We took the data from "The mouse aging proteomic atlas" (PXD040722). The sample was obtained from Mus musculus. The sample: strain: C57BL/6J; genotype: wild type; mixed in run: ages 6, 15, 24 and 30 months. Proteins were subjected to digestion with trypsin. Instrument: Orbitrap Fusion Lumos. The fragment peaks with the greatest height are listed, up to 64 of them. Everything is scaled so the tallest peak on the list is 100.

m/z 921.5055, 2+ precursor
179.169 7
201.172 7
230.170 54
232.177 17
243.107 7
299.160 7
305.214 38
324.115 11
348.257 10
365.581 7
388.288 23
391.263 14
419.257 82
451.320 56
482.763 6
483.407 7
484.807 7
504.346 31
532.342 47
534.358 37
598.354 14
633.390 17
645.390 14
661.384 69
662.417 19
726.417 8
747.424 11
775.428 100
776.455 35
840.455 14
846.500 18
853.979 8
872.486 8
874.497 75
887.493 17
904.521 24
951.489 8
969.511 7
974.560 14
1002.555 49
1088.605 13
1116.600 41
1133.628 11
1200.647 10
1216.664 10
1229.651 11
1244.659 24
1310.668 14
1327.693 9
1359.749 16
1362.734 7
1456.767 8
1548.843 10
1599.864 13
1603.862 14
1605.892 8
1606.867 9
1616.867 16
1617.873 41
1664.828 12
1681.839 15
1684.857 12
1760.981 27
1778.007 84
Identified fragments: y1 +K(tmtpro) = 451.320, y2 +M(ox) = 598.354, y3 +Q = 726.417, y4 +N = 840.455, y8 = 1310.668, b1 +(tmtpro)-N = 419.257, b2 +L = 532.342, b3 +E = 661.384, b4 +N = 775.428, b5 +V = 874.497, b6 +Q = 1002.555, b7 +N = 1116.600, b8 +Q = 1244.659, y2-CH4SO = 534.358, y3-CH4SO = 662.417, y4-CH4SO = 776.455, y5-CH4SO = 904.521, y5-NH3 = 951.489, y9-CH4SO = 1359.749, b9-CH4SO = 1327.693, a1 = 391.263, a2 = 504.346, a3 = 633.390, a5 = 846.500, a6 = 974.560, a7 = 1088.605, a8 = 1216.664, internal QN = 243.107, tag ion = 305.214
Candidates:
  (tmtpro)-NLENVQNQM(ox)K(tmtpro) 99%
PTMs: a TMTpro tag on the N-terminus, oxidation on M9 and a TMTpro tag on K10 | Elemental formula: C65[13C]14H134N18[15N]4O25S | Bonds covered: 9 of 9 | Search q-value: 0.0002 | Protein match: Uveal autoantigen with coiled-coil domains and ankyrin repeats (Uaca, Q8CGB3) | Neutral mass: 1840.996 Da